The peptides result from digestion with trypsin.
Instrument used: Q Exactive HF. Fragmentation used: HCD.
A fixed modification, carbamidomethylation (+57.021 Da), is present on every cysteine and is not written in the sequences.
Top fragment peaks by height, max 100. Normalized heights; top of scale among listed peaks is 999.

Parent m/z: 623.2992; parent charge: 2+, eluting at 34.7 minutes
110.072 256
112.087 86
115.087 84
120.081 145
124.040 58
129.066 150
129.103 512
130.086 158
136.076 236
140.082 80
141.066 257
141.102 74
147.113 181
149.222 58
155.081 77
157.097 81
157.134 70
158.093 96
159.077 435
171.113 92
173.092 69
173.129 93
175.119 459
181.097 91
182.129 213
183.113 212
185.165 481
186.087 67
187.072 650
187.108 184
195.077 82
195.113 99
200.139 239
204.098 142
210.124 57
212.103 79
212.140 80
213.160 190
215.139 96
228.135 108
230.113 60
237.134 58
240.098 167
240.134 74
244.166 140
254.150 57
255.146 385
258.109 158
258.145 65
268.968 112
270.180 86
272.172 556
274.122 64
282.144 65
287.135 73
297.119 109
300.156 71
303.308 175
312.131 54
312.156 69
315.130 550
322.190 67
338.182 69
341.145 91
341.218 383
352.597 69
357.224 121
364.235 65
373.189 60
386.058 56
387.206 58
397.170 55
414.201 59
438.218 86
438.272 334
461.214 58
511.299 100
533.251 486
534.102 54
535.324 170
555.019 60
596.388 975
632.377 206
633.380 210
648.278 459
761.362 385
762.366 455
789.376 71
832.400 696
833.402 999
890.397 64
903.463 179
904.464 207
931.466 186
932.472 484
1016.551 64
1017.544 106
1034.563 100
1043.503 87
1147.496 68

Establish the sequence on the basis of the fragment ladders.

The precursor at m/z 623.2992, charge 2+, has a neutral mass of 1244.584 Da.

The y series is read from the C-terminus and starts from water plus a proton (19.018):
y1 175.119: +156.101 = R
y2 272.172: +97.053 = P
y4 533.251: +261.079 = possibly C(+57.02) + T, or M(+15.99) + N (order not shown)
y5 648.278: +115.027 = D
y6 761.362: +113.084 = L/I
y7 832.400: +71.038 = A
y8 931.466: +99.066 = V
From the end of the y ladder to the whole peptide (MH+): 314.13 = possibly Q + W (order not shown)

b-ion ladder, read starting at the N-terminus, from a single proton (1.007):
b 187.072: +186.065 = possibly W, or A + D, or E + G (order not shown)
b 315.130: +128.058 = Q
b 414.201: +99.071 = V

Partial sequence: [gap 186.065]QVALD[gap 261.079]PR. Each L may be isoleucine.

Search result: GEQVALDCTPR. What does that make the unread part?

186.065 Da is GE, whose residues add up to 186.064.
261.079 Da is C[Carbamidomethyl]T, whose residues add up to 261.078.
The whole peptide comes to 1244.582 Da, against 1244.584 measured.

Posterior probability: 99%
Fragment matches: {"Imm-R-NH3": 112.09, "y1-NH3": 158.09, "a2": 159.08, "y1": 175.12, "b2": 187.07, "y2-NH3": 255.15, "y2": 272.17, "a3": 287.14, "b3-H2O": 297.12, "int ALD": 300.16, "b3": 315.13, "b4-NH3": 397.17, "b4": 414.20, "y4": 533.25, "y5": 648.28, "y6": 761.36, "y7": 832.40, "y8": 931.47}
Likely co-fragmented peptide: LVGATATPPPPPK (2+, m/z 623.37): y1 147.11, b2 213.16, y2 244.17, b3 270.18, b4 341.22, y4 438.27, y5 535.32, y6 632.38